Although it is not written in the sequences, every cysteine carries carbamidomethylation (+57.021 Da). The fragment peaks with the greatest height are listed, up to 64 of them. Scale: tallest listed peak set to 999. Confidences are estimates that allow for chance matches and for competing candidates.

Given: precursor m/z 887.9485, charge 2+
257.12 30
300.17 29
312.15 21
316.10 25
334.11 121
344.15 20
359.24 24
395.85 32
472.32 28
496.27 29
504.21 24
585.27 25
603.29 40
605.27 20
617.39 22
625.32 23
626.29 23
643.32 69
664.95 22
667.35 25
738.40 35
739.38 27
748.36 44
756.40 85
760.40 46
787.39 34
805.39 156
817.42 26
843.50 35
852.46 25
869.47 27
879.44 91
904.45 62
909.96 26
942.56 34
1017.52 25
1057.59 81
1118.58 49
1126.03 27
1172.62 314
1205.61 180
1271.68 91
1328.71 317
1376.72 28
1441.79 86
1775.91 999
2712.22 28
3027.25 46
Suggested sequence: GEM(+15.99)LGVDDVEEILAIR
Confidence: 99%
Modifications: oxidation on M3 | Formula: C75H127N19O28S | Error: +0.3 ppm | Cleavages seen: 9 of 15 | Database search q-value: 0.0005 | Observed mass: 1773.882 Da
Peaks accounted for: y3 at 359.24, y4 at 472.32, y7 at 843.50, y8 at 942.56, y9 at 1057.59, y10 at 1172.62, y11 at 1271.68, y12 at 1328.71, y13 at 1441.79, b3 at 334.11, b5 at 504.21, b6 at 603.29, b3-H2O at 316.10, b6-H2O at 585.27, prec-NH3++ at 879.44

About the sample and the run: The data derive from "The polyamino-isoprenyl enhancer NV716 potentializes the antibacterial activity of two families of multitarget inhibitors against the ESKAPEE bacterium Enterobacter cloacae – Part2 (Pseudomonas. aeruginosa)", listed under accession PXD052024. Source species: Pseudomonas aeruginosa BWHPSA046. The sample: strain: PAO1; material: total cell lysate; extract: streptavidin enrichment of desthiobiotin-clicked proteins. The proteins underwent trypsin digestion. Run on Q Exactive Plus. Fragment m/z values are singly charged equivalents where a charge could be assigned, and as recorded otherwise.